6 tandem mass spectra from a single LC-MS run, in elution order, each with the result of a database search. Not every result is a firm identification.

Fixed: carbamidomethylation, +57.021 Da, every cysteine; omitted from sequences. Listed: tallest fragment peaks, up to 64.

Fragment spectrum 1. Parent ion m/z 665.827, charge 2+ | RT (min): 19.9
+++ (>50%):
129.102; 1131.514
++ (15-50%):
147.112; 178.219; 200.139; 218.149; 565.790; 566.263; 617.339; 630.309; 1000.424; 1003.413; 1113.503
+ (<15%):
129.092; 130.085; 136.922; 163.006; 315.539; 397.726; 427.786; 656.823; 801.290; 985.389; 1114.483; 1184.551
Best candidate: AKKD(-h2o)DTDDEIAK (0.20); else AKKDD(-h2o)TDDEIAK (0.20); else AKKDDTD(-h2o)DEIAK (0.20); else AKKDDTDD(-h2o)EIAK (0.20)
Annotation, assuming the first: y1-H2O = 129.102, y10 = 1131.514, y9 = 1003.413, y10++ = 566.263, y2 = 218.149, y1 = 147.112, b9 = 1000.424, b10 = 1113.503, y11++ = 630.309, b2 = 200.139, b11 = 1184.551, y10-NH3 = 1114.483, y1-NH3 = 130.085, p-H2O++ = 656.823

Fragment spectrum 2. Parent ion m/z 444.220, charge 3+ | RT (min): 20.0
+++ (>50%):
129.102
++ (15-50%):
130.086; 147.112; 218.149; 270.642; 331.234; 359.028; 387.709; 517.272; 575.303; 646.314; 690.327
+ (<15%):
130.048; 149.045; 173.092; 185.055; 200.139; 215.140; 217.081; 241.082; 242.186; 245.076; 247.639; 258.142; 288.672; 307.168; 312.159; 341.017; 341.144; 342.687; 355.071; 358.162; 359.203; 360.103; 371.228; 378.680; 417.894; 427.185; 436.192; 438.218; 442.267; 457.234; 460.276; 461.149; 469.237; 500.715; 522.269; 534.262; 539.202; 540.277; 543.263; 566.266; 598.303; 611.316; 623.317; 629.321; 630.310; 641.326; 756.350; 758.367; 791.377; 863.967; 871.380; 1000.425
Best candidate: AKKD(-h2o)DTDDEIAK (0.45); else AKKDD(-h2o)TDDEIAK (0.45)
Annotation, assuming the first: y1-H2O = 129.102, b5++ = 270.642, y2 = 218.149, y1 = 147.112, y5 = 575.303, y1-NH3 = 130.086, y3 = 331.234, y6 = 690.327, b9 = 1000.425, y4 = 460.276, b5 = 540.277, b2 = 200.139, y7 = 791.377, internal KKD(-h2o)D = 469.237, internal KD(-h2o)D = 341.144, y4-H2O = 442.267, internal DE = 245.076, internal DDE = 360.103, b7++ = 378.680, b7 = 756.350, b6 = 641.326, y10++ = 566.266, b8 = 871.380, y11++ = 630.310, internal DT = 217.081, internal DEI = 358.162, b9++ = 500.715, p-H2O+++ = 438.218, b8++ = 436.192, b6-H2O = 623.317, internal TDDE = 461.149, b5-H2O = 522.269, b6-H2O++ = 312.159, b8-H2O++ = 427.185

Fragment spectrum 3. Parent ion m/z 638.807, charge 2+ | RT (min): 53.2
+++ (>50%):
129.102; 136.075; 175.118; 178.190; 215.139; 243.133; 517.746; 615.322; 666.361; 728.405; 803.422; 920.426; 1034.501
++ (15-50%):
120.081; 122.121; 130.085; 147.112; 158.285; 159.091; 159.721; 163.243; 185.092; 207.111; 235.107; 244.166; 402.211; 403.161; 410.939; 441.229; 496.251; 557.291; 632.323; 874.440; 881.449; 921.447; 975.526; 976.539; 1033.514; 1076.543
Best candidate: IECAHGIGYTR (0.99)
Modified residues: only the fixed ones
Calculated monoisotopic mass: 1275.6030 Da
Peptide ends: one end was not made by the enzyme
Annotation: y9++ = 517.746, y6 = 666.361, a2 = 215.139, y7 = 803.422, y9 = 1034.501, b2 = 243.133, y1 = 175.118, imm. Y = 136.075, y8 = 874.440, y4 = 496.251, b3 = 403.161, y7++ = 402.211

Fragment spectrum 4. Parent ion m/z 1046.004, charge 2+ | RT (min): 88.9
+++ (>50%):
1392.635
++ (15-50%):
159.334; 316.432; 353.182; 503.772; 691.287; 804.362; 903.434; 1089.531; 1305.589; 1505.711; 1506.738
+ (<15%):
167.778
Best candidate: ELQSQISDTSVVLSMD(-h2o)NSR (0.25); else ELQSQISDTSVVLSMDNS(-h2o)R (0.05); else ELQSQISDTSVVLS(-h2o)MDNSR (0.05)
Annotation, assuming the first: y13 = 1392.635, y8 = 903.434, y6 = 691.287, y14 = 1505.711, y7 = 804.362, y10 = 1089.531, y12 = 1305.589, b3-H2O = 353.182

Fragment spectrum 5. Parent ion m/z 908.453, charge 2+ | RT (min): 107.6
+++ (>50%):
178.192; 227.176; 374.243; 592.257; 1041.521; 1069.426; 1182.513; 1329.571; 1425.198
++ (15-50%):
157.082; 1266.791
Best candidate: ILFIFIDSDHTD(-h2o)NQR (0.10); else ILFIFID(-h2o)SDHTDNQR (0.10); else ILFIFIDSD(-h2o)HTDNQR (0.10)
Annotation, assuming the first: b2 = 227.176, b3 = 374.243, y11 = 1329.571, y9 = 1069.426, y10 = 1182.513

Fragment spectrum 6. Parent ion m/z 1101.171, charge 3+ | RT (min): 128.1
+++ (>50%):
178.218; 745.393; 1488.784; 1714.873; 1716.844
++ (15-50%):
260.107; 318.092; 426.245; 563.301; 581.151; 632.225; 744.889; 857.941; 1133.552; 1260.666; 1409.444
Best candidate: SDDQWGEYSCVFLPEPMGTANIQLHGPPR (0.90)
Modified residues: only the fixed ones
Calculated monoisotopic mass: 3300.4968 Da
Peptide ends: one end was not made by the enzyme
Annotation: y16 = 1714.873, y14 = 1488.784, y16++ = 857.941, y4 = 426.245, b5 = 632.225, y14++ = 744.889, y5 = 563.301, y12 = 1260.666, b3 = 318.092, internal CV = 260.107

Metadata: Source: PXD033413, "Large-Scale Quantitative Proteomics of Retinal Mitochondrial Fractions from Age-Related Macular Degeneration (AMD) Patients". The sample was prepared from Homo sapiens. Conditions of this sample: material: retinal pigment epithelium, organelle-enriched fraction; clinical group: early AMD (Minnesota Grading System stage 2). The peptides result from digestion with trypsin. MS instrument: Orbitrap Fusion Lumos.